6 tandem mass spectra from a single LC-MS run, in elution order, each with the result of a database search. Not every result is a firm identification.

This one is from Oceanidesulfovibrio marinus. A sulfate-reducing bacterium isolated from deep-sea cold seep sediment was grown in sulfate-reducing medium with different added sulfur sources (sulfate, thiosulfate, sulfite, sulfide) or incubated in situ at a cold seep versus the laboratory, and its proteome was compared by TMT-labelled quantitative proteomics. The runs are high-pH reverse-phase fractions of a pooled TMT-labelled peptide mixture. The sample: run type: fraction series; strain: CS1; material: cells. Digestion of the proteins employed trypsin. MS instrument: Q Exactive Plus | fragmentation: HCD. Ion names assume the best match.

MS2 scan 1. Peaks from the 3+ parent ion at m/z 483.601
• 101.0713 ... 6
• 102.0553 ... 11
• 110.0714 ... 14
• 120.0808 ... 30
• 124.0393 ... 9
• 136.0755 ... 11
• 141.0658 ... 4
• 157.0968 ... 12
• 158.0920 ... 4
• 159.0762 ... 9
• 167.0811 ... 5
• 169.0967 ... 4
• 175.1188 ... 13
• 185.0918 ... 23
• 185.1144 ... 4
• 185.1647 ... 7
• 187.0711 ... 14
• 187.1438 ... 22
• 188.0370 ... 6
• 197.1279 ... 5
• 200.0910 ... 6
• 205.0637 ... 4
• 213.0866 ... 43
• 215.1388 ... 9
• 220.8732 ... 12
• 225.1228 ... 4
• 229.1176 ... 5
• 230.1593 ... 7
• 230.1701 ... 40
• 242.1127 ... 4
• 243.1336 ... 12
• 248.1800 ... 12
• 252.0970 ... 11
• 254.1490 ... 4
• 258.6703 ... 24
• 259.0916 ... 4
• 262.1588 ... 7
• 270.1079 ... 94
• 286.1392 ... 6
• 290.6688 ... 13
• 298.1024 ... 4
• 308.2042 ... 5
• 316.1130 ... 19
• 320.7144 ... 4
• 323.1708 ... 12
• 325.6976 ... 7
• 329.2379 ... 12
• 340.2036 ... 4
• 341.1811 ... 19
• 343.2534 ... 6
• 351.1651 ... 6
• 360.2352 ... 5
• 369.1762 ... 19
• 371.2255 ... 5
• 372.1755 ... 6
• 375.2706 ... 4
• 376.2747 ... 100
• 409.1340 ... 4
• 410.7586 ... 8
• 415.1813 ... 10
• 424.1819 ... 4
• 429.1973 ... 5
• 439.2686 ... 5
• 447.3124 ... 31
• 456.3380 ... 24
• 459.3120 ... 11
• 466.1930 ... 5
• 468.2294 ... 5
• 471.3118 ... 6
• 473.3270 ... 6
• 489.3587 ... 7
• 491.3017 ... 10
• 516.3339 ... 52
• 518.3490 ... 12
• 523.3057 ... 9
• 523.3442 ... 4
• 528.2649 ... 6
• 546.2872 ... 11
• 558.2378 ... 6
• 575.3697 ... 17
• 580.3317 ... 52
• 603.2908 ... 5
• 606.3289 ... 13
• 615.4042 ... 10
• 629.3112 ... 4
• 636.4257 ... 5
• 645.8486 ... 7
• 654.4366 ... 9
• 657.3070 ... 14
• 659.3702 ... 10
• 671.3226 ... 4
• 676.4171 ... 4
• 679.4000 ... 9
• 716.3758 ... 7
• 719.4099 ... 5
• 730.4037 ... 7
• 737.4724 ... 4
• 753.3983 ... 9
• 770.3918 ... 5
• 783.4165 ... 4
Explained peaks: imm(E) = 102.06 | b2 = 157.10 | y2-64^2 = 230.16 | cleaved tag = 230.17 | y3-64^2 = 258.67 | y2^2 = 262.16 | b3 = 286.14 | y3^2 = 290.67 | int. GEE-18 = 298.10 | y4-64^2 = 308.20 | int. GEE = 316.11 | y4^2 = 340.20 | int. EEI = 372.18 | y1 = 376.27 | b4 = 415.18 | int. GEEI = 429.20 | y2-64 = 459.31 | y3-64 = 516.33 | y2 = 523.31 | b5 = 528.26 | y3 = 580.33 | y4-64 = 615.40 | a6 = 629.31 | b6 = 657.31 | y4 = 679.40 | b7 = 770.39
What it could be:
1) VGEEIEIVGM[Oxidation]K[TMT6plex] - 0.99

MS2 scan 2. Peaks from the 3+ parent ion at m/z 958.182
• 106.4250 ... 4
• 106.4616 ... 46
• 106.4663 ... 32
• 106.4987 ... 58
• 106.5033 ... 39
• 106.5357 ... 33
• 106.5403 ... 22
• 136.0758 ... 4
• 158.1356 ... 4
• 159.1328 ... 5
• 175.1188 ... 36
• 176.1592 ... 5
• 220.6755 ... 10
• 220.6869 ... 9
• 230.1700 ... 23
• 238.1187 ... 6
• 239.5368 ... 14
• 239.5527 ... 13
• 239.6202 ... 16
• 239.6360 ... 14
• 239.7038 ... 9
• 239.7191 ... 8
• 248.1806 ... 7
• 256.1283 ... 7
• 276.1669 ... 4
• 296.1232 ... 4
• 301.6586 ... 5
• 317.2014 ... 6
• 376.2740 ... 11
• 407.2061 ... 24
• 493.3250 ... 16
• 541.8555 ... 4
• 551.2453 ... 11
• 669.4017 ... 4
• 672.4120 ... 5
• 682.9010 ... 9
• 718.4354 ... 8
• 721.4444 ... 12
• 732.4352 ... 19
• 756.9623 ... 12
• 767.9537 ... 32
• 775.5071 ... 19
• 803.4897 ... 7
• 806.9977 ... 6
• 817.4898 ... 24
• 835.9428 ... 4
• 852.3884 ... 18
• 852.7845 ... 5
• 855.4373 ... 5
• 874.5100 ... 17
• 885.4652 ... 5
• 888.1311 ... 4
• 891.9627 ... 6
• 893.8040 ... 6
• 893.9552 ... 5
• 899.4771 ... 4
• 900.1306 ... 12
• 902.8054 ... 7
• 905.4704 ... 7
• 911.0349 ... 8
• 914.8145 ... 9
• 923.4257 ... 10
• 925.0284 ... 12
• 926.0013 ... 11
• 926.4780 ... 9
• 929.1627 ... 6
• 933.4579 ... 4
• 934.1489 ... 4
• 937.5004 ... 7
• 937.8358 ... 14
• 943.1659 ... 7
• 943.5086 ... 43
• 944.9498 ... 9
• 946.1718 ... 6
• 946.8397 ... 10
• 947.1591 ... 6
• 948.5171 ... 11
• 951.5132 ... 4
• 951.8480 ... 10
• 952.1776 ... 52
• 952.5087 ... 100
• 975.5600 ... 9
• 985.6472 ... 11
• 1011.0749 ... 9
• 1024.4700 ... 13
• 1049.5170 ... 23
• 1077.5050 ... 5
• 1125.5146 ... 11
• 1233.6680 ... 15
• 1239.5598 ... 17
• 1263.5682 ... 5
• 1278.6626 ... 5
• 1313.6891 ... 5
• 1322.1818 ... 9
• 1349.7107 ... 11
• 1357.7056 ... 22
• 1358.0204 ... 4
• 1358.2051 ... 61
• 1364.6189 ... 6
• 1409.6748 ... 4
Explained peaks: -
What it could be: unassigned

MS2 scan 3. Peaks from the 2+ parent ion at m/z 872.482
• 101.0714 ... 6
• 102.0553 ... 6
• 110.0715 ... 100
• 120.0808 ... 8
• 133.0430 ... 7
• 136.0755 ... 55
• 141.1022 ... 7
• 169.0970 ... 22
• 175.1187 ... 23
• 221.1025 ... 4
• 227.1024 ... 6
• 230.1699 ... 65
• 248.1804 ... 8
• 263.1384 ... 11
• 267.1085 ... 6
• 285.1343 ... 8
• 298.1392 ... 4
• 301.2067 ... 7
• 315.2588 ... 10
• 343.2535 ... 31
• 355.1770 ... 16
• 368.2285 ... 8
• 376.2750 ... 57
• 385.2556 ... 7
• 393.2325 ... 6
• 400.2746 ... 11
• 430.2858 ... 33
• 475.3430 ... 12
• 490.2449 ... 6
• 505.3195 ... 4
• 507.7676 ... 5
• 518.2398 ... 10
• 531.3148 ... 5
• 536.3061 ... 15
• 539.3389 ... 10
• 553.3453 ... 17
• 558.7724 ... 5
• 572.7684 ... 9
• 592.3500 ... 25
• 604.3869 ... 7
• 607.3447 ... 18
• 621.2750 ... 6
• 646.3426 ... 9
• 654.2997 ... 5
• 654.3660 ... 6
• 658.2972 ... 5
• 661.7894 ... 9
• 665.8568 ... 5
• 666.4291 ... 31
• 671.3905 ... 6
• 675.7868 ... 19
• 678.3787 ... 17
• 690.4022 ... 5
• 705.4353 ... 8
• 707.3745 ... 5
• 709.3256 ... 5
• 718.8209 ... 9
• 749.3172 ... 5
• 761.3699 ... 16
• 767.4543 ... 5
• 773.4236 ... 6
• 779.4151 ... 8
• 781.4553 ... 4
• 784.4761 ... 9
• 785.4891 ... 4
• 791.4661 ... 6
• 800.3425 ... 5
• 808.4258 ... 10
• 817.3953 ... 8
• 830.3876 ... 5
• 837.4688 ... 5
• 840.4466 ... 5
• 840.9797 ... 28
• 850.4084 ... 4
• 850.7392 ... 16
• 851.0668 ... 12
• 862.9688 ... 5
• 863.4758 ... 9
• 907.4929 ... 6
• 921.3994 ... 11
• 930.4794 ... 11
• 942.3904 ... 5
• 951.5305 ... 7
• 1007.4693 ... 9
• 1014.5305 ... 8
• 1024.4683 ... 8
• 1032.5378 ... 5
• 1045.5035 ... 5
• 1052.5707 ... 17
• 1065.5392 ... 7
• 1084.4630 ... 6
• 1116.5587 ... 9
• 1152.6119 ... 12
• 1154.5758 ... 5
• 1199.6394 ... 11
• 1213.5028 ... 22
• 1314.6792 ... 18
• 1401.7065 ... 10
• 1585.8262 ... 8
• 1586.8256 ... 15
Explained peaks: imm(E) = 102.06 | imm(F) = 120.08 | imm(Y) = 136.08 | cleaved tag = 230.17 | a1 = 315.26 | b1 = 343.25 | y1 = 376.28 | b2 = 430.29 | y2 = 505.32 | y3 = 592.35 | b4 = 690.40 | y4 = 707.37 | y5 = 808.43 | b5 = 837.47 | parent-18^2 = 863.48 | y6 = 907.49 | b8 = 1152.61 | y9 = 1314.68 | y10 = 1401.71
What it could be:
1) [TMT6plex]-LSPYFVTDSEK[TMT6plex] - 0.99

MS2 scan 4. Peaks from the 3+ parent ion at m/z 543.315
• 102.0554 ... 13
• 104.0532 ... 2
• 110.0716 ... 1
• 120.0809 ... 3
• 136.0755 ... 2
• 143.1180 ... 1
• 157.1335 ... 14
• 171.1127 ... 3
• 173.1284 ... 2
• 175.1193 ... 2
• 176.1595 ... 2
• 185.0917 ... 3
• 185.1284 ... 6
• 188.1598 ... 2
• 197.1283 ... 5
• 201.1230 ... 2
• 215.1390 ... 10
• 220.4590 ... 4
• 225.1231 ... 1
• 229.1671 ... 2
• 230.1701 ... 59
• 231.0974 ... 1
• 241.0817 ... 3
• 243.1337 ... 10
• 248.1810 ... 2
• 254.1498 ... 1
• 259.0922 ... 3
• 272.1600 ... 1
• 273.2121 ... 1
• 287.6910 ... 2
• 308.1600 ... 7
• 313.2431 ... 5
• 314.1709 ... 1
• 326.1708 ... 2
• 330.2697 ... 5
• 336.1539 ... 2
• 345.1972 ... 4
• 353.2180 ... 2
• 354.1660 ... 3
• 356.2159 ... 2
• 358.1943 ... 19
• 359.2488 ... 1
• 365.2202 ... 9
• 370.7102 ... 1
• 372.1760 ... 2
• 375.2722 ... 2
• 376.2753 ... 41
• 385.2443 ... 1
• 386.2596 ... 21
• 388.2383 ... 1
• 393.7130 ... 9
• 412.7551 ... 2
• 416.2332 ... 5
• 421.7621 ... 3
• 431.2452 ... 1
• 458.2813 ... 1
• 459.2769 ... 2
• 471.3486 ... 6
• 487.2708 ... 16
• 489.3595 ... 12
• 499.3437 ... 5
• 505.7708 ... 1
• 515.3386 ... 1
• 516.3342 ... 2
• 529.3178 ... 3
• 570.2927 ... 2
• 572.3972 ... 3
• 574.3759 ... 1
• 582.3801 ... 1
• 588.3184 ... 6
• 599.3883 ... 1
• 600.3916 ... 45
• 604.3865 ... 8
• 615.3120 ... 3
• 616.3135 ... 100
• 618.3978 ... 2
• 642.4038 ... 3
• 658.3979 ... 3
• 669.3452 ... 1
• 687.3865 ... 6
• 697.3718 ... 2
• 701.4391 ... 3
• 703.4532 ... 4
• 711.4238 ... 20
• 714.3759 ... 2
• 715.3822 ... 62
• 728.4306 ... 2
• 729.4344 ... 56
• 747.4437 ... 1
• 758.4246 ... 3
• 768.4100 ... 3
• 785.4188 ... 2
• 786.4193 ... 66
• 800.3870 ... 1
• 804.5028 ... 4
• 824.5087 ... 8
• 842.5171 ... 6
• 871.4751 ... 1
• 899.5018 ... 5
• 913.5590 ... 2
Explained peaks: imm(E) = 102.06 | int. VA-28 = 143.12 | int. AL-28 = 157.13 | int. VA = 171.11 | int. AL = 185.13 | int. E[Dehydrated]I-28 = 197.13 | int. LE-28 = 215.14 | int. E[Dehydrated]I = 225.12 | cleaved tag = 230.17 | int. EE[Dehydrated] = 241.08 | int. LE = 243.13 | int. ALE = 314.17 | int. LEE[Dehydrated]-18 = 336.15 | b1 = 345.20 | int. LEE[Dehydrated] = 354.17 | y4-18^2 = 356.22 | y1-17 = 359.25 | y4^2 = 365.22 | y1 = 376.28 | a2 = 388.24 | y5-18^2 = 412.76 | b2 = 416.23 | y5^2 = 421.76 | a3 = 459.28 | y2-18 = 471.35 | b3 = 487.27 | y2 = 489.36 | y3-18 = 582.38 | a4 = 588.32 | y3 = 600.39 | b4 = 616.31 | a5 = 687.39 | b5-18 = 697.37 | y4-18 = 711.42 | b5 = 715.38 | y4 = 729.43 | a6 = 758.42 | b6-18 = 768.41 | b6 = 786.42 | y5-18 = 824.51 | y5 = 842.52 | b7 = 899.50 | y6 = 913.56
What it could be:
1) [TMT6plex]-DAAEVALEE[Dehydrated]IK[TMT6plex] - 0.80
2) [TMT6plex]-DAAEVALE[Dehydrated]EIK[TMT6plex] - 0.10

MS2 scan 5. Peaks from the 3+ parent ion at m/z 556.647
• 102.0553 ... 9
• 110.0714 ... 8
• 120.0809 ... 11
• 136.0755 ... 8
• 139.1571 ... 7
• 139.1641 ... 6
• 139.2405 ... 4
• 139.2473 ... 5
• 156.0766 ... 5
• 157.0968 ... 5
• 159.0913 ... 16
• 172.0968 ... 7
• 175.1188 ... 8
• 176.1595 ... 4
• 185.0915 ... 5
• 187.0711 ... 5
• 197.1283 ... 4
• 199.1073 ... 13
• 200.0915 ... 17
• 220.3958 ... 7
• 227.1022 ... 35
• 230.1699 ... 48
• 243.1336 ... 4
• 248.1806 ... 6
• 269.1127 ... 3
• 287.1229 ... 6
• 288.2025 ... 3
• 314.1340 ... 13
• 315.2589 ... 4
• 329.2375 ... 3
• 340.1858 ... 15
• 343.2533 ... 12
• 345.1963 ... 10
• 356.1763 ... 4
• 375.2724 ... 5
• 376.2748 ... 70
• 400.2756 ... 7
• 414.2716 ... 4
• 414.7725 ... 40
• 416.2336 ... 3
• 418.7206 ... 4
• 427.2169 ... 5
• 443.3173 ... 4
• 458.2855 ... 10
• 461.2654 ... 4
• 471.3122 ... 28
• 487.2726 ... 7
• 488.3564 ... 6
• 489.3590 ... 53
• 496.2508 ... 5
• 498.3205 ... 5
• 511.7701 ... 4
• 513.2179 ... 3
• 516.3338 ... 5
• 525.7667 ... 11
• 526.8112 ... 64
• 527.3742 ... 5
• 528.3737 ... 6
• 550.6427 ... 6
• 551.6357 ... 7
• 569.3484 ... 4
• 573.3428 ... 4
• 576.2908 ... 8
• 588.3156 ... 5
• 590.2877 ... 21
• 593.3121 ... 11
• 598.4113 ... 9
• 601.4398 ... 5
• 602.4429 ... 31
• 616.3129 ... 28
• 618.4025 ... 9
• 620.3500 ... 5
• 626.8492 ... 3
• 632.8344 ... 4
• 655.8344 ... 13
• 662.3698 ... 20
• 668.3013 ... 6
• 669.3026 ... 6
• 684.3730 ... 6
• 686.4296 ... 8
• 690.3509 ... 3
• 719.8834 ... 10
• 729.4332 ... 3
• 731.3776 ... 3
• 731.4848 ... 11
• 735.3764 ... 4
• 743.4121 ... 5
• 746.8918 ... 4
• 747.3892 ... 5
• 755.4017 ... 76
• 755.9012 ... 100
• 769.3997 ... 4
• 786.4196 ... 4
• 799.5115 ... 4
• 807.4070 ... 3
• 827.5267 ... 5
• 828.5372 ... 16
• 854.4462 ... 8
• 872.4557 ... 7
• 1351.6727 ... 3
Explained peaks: imm(E) = 102.06 | cleaved tag = 230.17 | b1 = 345.20 | y1 = 376.27 | b2 = 416.23 | b3 = 487.27 | y2 = 489.36 | y7^2 = 526.81 | parent-18^3 = 550.64 | a4 = 588.32 | b4 = 616.31 | y3 = 618.40 | y9^2 = 626.85 | y10^2 = 662.37 | b6 = 786.42
What it could be:
1) [TMT6plex]-DAAEVALEEIK[TMT6plex], carrying a sodium ion in place of a proton (+21.982 Da) at an undetermined site - 0.90

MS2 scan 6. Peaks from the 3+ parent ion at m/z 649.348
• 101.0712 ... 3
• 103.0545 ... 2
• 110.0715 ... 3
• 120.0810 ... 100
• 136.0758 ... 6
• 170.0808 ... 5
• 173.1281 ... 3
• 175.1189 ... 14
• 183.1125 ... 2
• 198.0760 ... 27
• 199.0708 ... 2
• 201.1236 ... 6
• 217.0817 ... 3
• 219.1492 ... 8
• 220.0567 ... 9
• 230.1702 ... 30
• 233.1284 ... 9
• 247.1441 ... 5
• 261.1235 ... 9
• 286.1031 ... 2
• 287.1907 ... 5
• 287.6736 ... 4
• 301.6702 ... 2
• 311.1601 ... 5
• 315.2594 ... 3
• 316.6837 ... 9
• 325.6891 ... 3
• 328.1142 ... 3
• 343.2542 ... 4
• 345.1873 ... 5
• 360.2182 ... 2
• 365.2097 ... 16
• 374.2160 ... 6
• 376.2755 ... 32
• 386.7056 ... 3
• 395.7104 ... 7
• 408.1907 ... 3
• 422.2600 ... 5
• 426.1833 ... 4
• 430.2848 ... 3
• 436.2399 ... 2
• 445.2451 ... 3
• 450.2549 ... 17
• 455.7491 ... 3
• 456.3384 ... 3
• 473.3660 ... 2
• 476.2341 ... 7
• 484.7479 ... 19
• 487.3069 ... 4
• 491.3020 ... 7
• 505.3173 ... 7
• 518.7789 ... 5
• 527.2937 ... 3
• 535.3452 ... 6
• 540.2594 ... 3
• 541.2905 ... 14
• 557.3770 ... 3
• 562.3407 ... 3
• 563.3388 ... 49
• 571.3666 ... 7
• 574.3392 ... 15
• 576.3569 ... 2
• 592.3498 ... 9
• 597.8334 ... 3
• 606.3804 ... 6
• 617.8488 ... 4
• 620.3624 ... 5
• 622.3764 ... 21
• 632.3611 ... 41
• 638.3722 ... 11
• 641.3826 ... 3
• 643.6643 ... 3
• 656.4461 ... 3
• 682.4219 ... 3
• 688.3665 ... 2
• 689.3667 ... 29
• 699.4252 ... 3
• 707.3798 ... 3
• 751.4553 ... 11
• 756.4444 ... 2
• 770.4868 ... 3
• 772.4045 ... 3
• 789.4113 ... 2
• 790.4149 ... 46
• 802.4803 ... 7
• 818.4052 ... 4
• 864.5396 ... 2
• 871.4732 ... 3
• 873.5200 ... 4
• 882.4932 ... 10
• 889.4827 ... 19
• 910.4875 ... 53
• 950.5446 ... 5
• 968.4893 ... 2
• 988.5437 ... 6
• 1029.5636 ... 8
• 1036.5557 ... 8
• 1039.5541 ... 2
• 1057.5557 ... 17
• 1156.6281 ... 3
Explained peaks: -
What it could be: not identified